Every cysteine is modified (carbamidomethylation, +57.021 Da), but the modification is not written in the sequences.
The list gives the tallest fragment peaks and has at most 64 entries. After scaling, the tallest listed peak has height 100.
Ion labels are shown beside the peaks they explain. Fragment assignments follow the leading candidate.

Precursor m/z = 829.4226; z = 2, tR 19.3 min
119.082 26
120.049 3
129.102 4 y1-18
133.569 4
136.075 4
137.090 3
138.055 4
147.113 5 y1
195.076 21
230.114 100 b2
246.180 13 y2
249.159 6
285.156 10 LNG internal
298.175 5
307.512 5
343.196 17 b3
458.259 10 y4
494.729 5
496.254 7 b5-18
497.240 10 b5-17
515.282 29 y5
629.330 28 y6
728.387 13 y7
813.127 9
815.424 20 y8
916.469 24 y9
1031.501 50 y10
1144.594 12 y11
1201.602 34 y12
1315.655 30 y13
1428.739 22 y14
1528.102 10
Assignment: TQLNGLDTSVNGPDVK
Match probability: 99%
Lower-ranked matches: n/a
Modified residues: none; Calculated mass: 1656.8319 Da; Bond coverage: 13 of 15; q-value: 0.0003; Neutral mass: 1656.831 Da; Order not shown by the fragments: T1-Q2, P13-D14

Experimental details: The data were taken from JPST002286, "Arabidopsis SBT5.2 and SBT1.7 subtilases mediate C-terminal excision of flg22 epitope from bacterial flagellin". Conditions of this sample: organism: Arabidopsis thaliana; strain: Columbia; material: native 2D gel piece of submerged culture medium; genotype: wild type; medium: B5 liquid medium with 1% sucrose; extract: in-gel Lys-C/trypsin digest; in-gel activity: highest active spot. Protease: trypsin. Instrument = Q Exactive; fragmentation = HCD.